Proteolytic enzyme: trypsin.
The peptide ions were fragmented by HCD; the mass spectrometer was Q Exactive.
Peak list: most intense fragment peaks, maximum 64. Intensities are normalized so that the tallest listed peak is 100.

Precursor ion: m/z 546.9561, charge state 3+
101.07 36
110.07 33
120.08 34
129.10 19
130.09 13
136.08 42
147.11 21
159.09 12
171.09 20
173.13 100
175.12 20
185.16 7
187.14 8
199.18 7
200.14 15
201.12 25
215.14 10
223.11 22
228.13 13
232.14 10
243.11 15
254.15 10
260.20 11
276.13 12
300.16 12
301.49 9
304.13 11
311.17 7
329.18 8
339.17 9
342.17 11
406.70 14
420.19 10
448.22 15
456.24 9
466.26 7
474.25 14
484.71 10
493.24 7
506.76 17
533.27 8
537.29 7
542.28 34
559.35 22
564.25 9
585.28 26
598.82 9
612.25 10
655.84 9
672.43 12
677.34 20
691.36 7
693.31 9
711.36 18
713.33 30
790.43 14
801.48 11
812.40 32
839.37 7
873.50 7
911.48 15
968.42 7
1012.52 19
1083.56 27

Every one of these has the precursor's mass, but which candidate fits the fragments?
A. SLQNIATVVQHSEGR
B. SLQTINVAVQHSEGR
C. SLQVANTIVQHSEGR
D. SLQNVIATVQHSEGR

Chosen: A (SLQNIATVVQHSEGR). The matched b and y ions number 16 for A, 10 for B, 10 for C and 11 for D.

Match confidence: 99%
Peak assignments:
immonium Q 101.07
immonium H 110.07
a2 173.13
y1 175.12
int. NI-28 200.14
b2 201.12
int. NI 228.13
y2 232.14
int. QN 243.11
b3-18 311.17
b3 329.18
y7(2+) 406.70
y4 448.22
y8(2+) 456.24
y9(2+) 506.76
y10-18(2+) 533.27
y10(2+) 542.28
y5 585.28
y12(2+) 655.84
y6 713.33
y7 812.40
y8 911.48
y9 1012.52
y10 1083.56